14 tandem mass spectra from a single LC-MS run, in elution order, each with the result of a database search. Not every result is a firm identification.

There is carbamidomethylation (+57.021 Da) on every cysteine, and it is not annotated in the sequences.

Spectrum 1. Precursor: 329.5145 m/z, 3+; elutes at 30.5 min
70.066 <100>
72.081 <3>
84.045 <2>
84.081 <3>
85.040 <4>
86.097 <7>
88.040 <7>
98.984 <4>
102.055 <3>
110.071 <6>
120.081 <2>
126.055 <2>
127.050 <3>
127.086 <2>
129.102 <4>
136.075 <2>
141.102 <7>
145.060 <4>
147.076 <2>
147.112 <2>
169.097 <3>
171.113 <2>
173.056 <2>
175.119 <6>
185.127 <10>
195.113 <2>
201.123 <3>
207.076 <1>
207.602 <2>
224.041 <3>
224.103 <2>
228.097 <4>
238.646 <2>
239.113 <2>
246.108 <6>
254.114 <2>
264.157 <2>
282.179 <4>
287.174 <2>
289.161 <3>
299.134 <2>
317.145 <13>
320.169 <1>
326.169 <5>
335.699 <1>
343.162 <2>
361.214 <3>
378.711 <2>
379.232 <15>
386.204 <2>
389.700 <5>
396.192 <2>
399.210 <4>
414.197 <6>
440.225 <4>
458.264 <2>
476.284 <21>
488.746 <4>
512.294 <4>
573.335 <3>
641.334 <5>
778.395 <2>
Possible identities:
1. KSFLSYNK: 40%
Precursor neutral mass: 985.522 Da
Matched peaks: 84.081 immonium K-NH3, 86.097 immonium L/I, 120.081 immonium F, 129.102 y1-H2O, 136.075 immonium Y, 147.112 y1, 238.646 b4++, 386.204 y6++, 476.284 b4
Further peaks fit a co-eluting peptide: DGPAPTHELSHR (4+, m/z 329.91): 173.056 b2, 175.119 y1, 399.210 y3, 512.294 y4, 641.334 y5, 778.395 y6

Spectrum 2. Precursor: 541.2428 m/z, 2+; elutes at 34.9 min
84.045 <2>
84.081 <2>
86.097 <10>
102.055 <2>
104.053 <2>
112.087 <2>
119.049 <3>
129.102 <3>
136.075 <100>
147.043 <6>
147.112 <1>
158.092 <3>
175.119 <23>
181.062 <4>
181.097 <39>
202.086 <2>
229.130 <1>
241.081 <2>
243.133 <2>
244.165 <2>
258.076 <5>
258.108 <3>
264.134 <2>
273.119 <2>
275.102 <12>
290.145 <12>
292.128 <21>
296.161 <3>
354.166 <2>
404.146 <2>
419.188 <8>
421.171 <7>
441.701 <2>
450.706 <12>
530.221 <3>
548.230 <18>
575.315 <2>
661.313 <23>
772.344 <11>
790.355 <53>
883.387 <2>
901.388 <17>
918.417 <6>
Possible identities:
1. YQEIEEDR: 99%
Chemical formula: C45H68N12O19; Monoisotopic mass: 1080.4724 Da; Mass error: -1.2 ppm; Cleavages seen: 7 of 7; Precursor neutral mass: 1080.471 Da; Order not fixed by the main ion series: none
Matched peaks: 84.045 immonium E-H2O, 86.097 immonium L/I, 102.055 immonium E, 112.087 immonium R-NH3, 136.075 immonium Y, 158.092 y1-NH3, 175.119 y1, 243.133 internal-EI, 258.108 internal-QE, 264.134 a2, 273.119 y2-NH3, 275.102 b2-NH3, 290.145 y2, 292.128 b2, 404.146 b3-NH3, 419.188 y3, 421.171 b3, 450.706 y7-H2O++, 530.221 y4-H2O, 548.230 y4, 661.313 y5, 772.344 y6-H2O, 790.355 y6, 901.388 y7-NH3, 918.417 y7

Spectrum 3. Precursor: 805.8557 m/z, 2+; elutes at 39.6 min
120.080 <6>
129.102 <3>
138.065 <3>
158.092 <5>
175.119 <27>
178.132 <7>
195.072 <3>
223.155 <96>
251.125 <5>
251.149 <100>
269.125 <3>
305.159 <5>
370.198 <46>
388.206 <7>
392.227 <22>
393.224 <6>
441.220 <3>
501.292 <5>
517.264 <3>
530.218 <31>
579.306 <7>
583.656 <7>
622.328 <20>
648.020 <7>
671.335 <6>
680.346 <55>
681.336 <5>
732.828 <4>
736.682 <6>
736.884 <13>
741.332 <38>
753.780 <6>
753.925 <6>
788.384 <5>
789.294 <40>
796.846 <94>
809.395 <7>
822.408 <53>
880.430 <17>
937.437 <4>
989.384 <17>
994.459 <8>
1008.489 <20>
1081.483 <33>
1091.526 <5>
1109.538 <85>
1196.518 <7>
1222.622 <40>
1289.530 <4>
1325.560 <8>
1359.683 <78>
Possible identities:
1. EREDSGDAETQAFR: 99%
Chemical formula: C64H99N21O28; Monoisotopic mass: 1609.6968 Da; Mass error: +0.0 ppm; Cleavages seen: 11 of 13; Taxon: Mus musculus; Precursor neutral mass: 1609.697 Da; Order not fixed by the main ion series: A8-E9, T10-Q11
Matched peaks: 120.080 immonium F, 158.092 y1-NH3, 175.119 y1, 269.125 b2-NH3, 305.159 y2-NH3, 393.224 y3, 530.218 b4, 622.328 y5, 732.828 y13-NH3++, 741.332 y13++, 789.294 b7, 796.846 prec-H2O++, 822.408 y7, 937.437 y8, 989.384 b9, 994.459 y9, 1081.483 y10, 1196.518 y11, 1289.530 b12, 1325.560 y12
Further peaks fit a co-eluting peptide: HIHITQATETTTTR (2+, m/z 805.42): 251.149 b2, 388.206 b3, 501.292 b4, 579.306 y5, 809.395 y7, 1008.489 y9, 1109.538 y10, 1222.622 y11, 1359.683 y12

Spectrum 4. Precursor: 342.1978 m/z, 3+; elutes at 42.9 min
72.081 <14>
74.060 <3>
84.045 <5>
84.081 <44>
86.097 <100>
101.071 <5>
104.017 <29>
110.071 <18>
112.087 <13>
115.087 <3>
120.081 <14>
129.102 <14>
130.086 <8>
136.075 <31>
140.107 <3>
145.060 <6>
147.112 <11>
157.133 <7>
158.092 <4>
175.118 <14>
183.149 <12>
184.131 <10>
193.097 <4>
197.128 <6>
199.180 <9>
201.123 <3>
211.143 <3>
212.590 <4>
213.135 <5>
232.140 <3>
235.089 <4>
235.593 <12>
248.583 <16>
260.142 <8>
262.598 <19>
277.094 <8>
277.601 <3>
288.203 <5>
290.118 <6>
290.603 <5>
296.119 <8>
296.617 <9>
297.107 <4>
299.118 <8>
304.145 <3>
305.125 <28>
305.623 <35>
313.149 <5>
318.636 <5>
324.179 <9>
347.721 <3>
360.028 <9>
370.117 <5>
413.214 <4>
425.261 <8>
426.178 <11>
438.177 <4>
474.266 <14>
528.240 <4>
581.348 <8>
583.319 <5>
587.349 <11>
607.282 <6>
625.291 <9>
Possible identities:
1. KEWRLHR: 40%
Precursor neutral mass: 1023.572 Da
Matched peaks: 84.045 immonium E-H2O, 84.081 immonium K-NH3, 86.097 immonium L/I, 110.071 immonium H, 112.087 immonium R-NH3, 158.092 y1-NH3, 175.118 y1, 213.135 y3++, 425.261 y3

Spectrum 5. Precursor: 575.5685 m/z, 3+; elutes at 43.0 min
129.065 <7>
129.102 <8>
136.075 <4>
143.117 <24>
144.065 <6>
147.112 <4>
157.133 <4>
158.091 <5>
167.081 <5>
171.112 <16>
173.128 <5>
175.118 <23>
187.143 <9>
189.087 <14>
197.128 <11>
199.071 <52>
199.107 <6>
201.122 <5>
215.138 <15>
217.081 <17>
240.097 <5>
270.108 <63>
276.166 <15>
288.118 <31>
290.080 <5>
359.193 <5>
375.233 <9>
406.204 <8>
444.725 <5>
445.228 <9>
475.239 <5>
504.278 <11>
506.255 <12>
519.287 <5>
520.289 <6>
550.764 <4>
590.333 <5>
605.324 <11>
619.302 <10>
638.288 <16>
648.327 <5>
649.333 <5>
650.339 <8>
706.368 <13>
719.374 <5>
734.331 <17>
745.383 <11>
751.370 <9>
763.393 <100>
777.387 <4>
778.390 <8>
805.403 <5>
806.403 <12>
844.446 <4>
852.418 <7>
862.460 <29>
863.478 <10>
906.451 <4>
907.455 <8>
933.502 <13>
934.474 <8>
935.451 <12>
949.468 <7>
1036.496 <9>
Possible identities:
1. AVECEEGSEDDESLR: 90%
Chemical formula: C66H105N19O33S; Monoisotopic mass: 1723.6843 Da; Mass error: -0.4 ppm; Cleavages seen: 6 of 14; Taxon: Mus musculus; Precursor neutral mass: 1723.684 Da; Order not fixed by the main ion series: A1-V2, E3-E9, S13-L14
Matched peaks: 143.117 a2, 158.091 y1-NH3, 171.112 b2, 175.118 y1, 375.233 y3, 504.278 y4, 619.302 y5, 734.331 y6

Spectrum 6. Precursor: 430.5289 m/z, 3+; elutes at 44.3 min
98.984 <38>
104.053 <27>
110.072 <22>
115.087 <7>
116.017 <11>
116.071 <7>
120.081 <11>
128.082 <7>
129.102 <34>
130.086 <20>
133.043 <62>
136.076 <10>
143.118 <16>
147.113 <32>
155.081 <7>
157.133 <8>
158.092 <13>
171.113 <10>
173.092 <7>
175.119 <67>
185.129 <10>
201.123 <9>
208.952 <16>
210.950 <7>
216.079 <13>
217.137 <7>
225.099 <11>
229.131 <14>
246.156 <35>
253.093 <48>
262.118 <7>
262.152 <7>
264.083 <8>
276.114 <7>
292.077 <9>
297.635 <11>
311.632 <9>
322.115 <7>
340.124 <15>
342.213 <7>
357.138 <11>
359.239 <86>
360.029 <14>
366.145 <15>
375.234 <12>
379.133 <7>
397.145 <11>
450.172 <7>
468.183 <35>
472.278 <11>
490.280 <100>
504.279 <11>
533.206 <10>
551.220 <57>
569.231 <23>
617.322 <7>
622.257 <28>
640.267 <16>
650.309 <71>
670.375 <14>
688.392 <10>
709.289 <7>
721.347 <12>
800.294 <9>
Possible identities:
1. DHSGATACMLAR: 99%
Chemical formula: C50H84N18O18S2; Monoisotopic mass: 1288.5652 Da; Mass error: -0.3 ppm; Cleavages seen: 10 of 11; Taxon: Mus musculus; Precursor neutral mass: 1288.565 Da; Order not fixed by the main ion series: D1-H2
Matched peaks: 104.053 immonium M, 110.072 immonium H, 133.043 immonium C(cam), 155.081 internal-AT-H2O, 157.133 internal-LA-CO, 158.092 y1-NH3, 173.092 internal-AT, 175.119 y1, 185.129 internal-LA, 225.099 a2, 229.131 y2-NH3, 246.156 y2, 253.093 b2, 264.083 internal-CM-CO, 276.114 b6-H2O++, 292.077 internal-CM, 311.632 b7-H2O++, 322.115 b3-H2O, 340.124 b3, 342.213 y3-NH3, 359.239 y3, 379.133 b4-H2O, 397.145 b4, 450.172 b5-H2O, 468.183 b5, 490.280 y4, 551.220 b6-H2O, 569.231 b6, 622.257 b7-H2O, 640.267 b7, 650.309 y5, 721.347 y6, 800.294 b8

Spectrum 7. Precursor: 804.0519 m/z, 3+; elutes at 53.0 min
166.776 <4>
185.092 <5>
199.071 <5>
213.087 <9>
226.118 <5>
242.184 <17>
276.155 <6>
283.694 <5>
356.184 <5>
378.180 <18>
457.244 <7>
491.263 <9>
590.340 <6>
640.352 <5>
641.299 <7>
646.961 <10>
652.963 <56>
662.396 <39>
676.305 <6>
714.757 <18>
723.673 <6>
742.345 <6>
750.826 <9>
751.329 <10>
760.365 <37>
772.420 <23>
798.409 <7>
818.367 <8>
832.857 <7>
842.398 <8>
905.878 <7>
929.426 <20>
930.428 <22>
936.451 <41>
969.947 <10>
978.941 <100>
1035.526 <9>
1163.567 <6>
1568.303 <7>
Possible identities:
1. LKPDPPQHTDSQHSGAEQYFK: 90%
Chemical formula: C106H156N30O35; Monoisotopic mass: 2409.1349 Da; Mass error: -0.4 ppm; Cleavages seen: 7 of 20; Taxon: Mus musculus; Precursor neutral mass: 2409.134 Da; Order not fixed by the main ion series: L1-K2, P3-D4, P6-D10, S11-H13, G15-Q18, Y19-K21
Matched peaks: 242.184 b2, 457.244 y3, 641.299 y11++, 676.305 internal-PPQHTD, 842.398 y7, 929.426 y8, 930.428 y16++, 969.947 y17-H2O++, 978.941 y17++

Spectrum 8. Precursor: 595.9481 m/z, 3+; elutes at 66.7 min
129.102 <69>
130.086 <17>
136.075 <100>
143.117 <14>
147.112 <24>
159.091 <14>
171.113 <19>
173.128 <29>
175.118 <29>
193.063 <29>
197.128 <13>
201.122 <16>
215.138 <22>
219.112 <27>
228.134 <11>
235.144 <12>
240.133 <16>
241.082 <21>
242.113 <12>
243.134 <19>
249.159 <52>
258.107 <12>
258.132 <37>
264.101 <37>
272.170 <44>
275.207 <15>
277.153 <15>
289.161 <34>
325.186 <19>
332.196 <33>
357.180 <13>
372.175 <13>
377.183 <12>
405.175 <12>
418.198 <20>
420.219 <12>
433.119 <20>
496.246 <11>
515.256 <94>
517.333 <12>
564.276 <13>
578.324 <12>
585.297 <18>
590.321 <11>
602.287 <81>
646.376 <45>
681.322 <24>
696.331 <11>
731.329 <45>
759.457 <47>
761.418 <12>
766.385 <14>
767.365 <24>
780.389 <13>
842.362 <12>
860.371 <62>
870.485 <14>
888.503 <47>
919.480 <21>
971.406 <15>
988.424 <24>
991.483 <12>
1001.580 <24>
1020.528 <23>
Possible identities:
1. YLTGTYVQEESPEGGR: 99%
Chemical formula: C77H116N20O29; Monoisotopic mass: 1784.8217 Da; Mass error: +0.4 ppm; Cleavages seen: 9 of 15; Precursor neutral mass: 1784.822 Da; Order not fixed by the main ion series: Y1-L2, T3-V7
Matched peaks: 136.075 immonium Y, 175.118 y1, 249.159 a2, 258.132 y5++, 277.153 b2, 289.161 y3, 418.198 y4, 515.256 y5, 602.287 y6, 681.322 b6-H2O, 731.329 y7, 780.389 b7-H2O, 842.362 y8-H2O, 860.371 y8, 971.406 y9-NH3, 988.424 y9
Further peaks fit a co-eluting peptide: QKQQEAALELEELKK (3+, m/z 595.66): 147.112 y1, 275.207 y2, 517.333 y4, 646.376 y5, 759.457 y6, 888.503 y7, 1001.580 y8

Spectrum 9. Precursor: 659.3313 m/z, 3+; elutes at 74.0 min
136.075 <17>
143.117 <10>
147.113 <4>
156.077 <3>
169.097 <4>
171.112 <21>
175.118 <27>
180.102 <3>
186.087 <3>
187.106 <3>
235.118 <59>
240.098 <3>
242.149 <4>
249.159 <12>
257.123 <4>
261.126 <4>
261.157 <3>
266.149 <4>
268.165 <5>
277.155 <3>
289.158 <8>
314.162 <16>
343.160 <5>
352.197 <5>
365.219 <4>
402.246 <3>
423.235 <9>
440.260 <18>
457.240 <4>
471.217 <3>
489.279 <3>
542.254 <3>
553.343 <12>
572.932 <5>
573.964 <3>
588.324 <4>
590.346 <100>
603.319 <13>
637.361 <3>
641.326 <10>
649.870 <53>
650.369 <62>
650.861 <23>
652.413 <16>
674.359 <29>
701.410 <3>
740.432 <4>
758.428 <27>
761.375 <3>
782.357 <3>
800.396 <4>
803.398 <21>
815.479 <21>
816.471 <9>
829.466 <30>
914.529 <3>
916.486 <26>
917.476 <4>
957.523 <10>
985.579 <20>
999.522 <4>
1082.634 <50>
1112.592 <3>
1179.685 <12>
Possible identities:
1. VAATGSQGQLM[+15.9949]LEANSINR: 99%
Chemical formula: C80H138N26O30S; Monoisotopic mass: 1974.9793 Da; Mass error: -3.6 ppm; Cleavages seen: 11 of 18; Taxon: Mus musculus; Precursor neutral mass: 1974.972 Da; Order not fixed by the main ion series: V1-A2, T4-Q9, L10-M11
Matched peaks: 143.117 a2, 171.112 b2, 175.118 y1, 242.149 b3, 289.158 y2, 402.246 y3, 489.279 y4, 603.319 y5, 674.359 y6, 800.396 b9, 803.398 y7, 916.486 y8, 999.522 y9-CH4SO

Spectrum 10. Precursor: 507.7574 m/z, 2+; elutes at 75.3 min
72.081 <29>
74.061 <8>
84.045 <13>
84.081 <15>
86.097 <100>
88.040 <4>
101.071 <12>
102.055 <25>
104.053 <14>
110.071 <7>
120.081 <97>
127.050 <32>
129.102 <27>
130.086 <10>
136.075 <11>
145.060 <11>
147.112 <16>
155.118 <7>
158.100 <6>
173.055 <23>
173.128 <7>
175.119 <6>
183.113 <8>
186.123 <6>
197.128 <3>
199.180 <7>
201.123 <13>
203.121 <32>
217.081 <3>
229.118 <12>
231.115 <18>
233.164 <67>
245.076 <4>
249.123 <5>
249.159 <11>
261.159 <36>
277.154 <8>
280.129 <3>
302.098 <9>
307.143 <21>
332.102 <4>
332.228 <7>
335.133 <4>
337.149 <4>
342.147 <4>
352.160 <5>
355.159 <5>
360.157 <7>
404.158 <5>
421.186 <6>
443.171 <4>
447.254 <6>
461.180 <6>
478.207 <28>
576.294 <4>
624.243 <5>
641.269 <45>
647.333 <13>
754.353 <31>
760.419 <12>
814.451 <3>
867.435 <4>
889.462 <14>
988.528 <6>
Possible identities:
1. FLIYGNCK: 99%
Chemical formula: C47H71N11O12S; Monoisotopic mass: 1013.5004 Da; Mass error: -0.2 ppm; Cleavages seen: 7 of 7; Taxon: Mus musculus; Precursor neutral mass: 1013.500 Da; Order not fixed by the main ion series: none
Matched peaks: 84.081 immonium K-NH3, 86.097 immonium L/I, 120.081 immonium F, 129.102 y1-H2O, 130.086 y1-NH3, 136.075 immonium Y, 147.112 y1, 233.164 a2, 249.159 internal-IY-CO, 261.159 b2, 277.154 internal-IY, 307.143 y2, 332.102 internal-GNC, 335.133 internal-YGN, 404.158 y3-NH3, 421.186 y3, 461.180 y4-NH3, 478.207 y4, 624.243 y5-NH3, 641.269 y5, 754.353 y6, 867.435 y7

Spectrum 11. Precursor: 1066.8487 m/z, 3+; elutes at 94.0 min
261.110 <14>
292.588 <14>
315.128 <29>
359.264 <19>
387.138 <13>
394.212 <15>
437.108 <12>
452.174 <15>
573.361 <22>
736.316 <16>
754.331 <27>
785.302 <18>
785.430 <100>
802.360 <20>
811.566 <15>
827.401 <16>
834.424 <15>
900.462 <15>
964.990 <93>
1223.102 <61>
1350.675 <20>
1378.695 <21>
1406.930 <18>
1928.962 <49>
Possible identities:
1. ADQEGPGVSSENVPESSSSNIVKDPDVDIVK: 60%
Precursor neutral mass: 3197.524 Da
Matched peaks: 315.128 b3, 359.264 y3, 573.361 y5, 736.316 b8-H2O, 754.331 b8, 785.430 y7, 900.462 y8, 964.990 y18++, 1223.102 y23++, 1928.962 y18

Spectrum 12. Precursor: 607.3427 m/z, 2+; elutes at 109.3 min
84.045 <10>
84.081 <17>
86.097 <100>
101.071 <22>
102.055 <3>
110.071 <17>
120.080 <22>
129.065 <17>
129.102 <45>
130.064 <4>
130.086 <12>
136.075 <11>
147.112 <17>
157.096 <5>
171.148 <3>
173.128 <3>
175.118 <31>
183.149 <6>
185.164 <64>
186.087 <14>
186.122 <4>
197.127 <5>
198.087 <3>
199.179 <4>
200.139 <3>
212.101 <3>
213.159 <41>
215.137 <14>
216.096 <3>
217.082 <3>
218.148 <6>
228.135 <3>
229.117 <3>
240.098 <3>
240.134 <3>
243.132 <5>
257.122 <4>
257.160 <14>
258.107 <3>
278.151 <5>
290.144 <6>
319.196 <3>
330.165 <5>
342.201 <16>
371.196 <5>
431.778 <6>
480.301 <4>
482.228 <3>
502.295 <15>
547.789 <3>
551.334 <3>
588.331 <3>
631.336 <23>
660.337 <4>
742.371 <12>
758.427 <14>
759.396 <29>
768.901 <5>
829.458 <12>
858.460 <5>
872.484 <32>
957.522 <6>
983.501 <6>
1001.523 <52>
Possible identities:
1. VLELQEVIDR: 99%
Chemical formula: C53H92N14O18; Monoisotopic mass: 1212.6714 Da; Mass error: -0.5 ppm; Cleavages seen: 7 of 9; Taxon: Mus musculus; Precursor neutral mass: 1212.671 Da; Order not fixed by the main ion series: V1-L2, V7-I8
Matched peaks: 84.045 immonium E-H2O, 86.097 immonium L/I, 101.071 immonium Q, 102.055 immonium E, 175.118 y1, 185.164 a2, 213.159 b2, 215.137 internal-LE-CO, 229.117 internal-EV, 240.098 internal-QE-H2O, 243.132 internal-LE, 258.107 internal-QE, 290.144 y2, 342.201 b3, 371.196 y6-H2O++, 502.295 y4, 631.336 y5, 742.371 y6-NH3, 759.396 y6, 872.484 y7, 1001.523 y8

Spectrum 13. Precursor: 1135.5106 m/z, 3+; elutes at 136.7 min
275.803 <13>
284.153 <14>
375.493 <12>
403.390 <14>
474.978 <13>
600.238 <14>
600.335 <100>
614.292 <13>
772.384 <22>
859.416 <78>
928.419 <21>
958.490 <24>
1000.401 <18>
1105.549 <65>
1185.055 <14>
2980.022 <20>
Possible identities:
1. ESGYYSSPEPSESGELLDASDVFVSGDPVEQK: 60%
Precursor neutral mass: 3403.510 Da
Matched peaks: 600.238 b5, 600.335 y5, 772.384 y7, 859.416 y8, 958.490 y9, 1000.401 b9, 1105.549 y10

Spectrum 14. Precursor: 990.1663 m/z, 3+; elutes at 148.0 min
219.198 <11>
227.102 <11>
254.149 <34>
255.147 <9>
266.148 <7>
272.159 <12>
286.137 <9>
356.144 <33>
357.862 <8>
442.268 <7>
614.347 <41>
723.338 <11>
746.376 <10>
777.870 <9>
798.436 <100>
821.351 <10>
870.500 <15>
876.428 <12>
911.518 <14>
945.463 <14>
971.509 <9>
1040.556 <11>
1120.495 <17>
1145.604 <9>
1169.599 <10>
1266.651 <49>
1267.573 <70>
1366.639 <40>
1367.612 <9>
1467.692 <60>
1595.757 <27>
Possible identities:
1. SILGDM[+15.9949]LVTQALDSQNPEELPSPEQLK: 90%
Chemical formula: C127H210N32O47S; Monoisotopic mass: 2967.4747 Da; Mass error: +0.8 ppm; Cleavages seen: 8 of 26; Taxon: Mus musculus; Precursor neutral mass: 2967.477 Da; Order not fixed by the main ion series: S1-L7, V8-A11, L12-N16, P21-S22, P23-K27
Matched peaks: 286.137 internal-LGD, 356.144 internal-PEE, 614.347 y5, 746.376 b7, 798.436 y7, 911.518 y8, 1040.556 y9, 1145.604 b11, 1169.599 y10, 1266.651 y11

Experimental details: The sample derives from Mus musculus. The study asks how Anks3 mediates cilia-dependent polycystin signaling in the kidney. Anks3 was immunoprecipitated from primary kidney cell cultures of an inducible Pkd1 conditional mouse line, with (Pkd1 knockout) or without (wild type) in vitro doxycycline induction, three mice each. The Anks3 interactors and phosphorylation changes were compared by label-free proteomics. Anti-Anks3 immunoprecipitation with Protein G magnetic beads; SDS-PAGE, 75 kDa band excised, in-gel reduction, alkylation and trypsin digestion; nanoACQUITY C18 nanoLC, Orbitrap HCD MS/MS, label-free quantitation, triplicate injections. Experimental condition: strain: Pkd1 flox/flox; Pax8rtTA; TetOCre; material: primary kidney cell culture; extract: anti-Anks3 immunoprecipitate, 75 kDa gel band. Protease for the digest: trypsin. Acquisition was done on Q Exactive Plus.